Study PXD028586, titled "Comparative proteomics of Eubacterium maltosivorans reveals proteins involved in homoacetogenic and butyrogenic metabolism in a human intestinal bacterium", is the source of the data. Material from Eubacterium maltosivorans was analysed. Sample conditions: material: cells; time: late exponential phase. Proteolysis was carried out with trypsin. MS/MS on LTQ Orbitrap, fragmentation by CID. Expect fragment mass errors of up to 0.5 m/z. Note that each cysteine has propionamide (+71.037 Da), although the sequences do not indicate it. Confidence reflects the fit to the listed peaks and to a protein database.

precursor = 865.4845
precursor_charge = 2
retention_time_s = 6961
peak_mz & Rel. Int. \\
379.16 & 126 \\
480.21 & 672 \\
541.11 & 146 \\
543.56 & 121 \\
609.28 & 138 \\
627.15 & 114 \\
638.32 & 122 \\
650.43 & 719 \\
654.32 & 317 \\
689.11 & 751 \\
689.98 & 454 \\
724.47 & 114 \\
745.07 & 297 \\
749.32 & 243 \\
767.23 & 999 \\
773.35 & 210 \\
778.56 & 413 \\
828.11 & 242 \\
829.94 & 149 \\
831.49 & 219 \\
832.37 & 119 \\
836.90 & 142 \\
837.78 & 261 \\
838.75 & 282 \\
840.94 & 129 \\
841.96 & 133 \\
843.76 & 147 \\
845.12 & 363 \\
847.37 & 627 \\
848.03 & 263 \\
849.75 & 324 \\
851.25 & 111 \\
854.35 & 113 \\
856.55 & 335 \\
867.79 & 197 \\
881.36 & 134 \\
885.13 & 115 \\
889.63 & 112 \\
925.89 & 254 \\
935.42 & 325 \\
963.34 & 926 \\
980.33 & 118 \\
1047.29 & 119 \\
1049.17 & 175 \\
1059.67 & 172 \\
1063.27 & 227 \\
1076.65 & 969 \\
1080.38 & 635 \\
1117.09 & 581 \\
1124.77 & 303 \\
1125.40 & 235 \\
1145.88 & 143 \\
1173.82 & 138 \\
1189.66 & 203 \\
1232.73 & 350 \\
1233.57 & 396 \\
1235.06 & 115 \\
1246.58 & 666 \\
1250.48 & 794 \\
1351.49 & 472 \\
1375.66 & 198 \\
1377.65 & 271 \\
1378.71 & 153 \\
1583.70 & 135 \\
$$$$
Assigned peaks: 379.16 = y3 +TMK; 480.21 = y4 +T; 650.43 = y6 +GI; 778.56 = y7 +Q; 963.34 = y9 +NA; 1076.65 = y10 +L; 1189.66 = y11 +L; 1246.58 = y12 +G; 1375.66 = y13 +E; 745.07 = y14^2 +L; 773.35 = y15^2 +G; 829.94 = y16^2 +L; 541.11 = b6; 654.32 = b7 +L; 767.23 = b8 +L; 881.36 = b9 +N; 1080.38 = b11 +AQ; 1250.48 = b13 +GI; 1351.49 = b14 +T; 1583.70 = b16 +TM; 749.32 = b8-18; 856.55 = precursor-18^2
Top candidate: ALGLEGLLNAQGITTMK, probability 0.99
Modifications: none
Formula: C75H132N20O24S
Monoisotopic mass: 1728.9444 Da
Backbone bonds with an ion: 14 of 16
Protein match: Type 1 encapsulin shell protein (CPZ25_005460, A0A4P9C5Y2)
Position in protein: 126-142
Precursor neutral mass: 1728.954 Da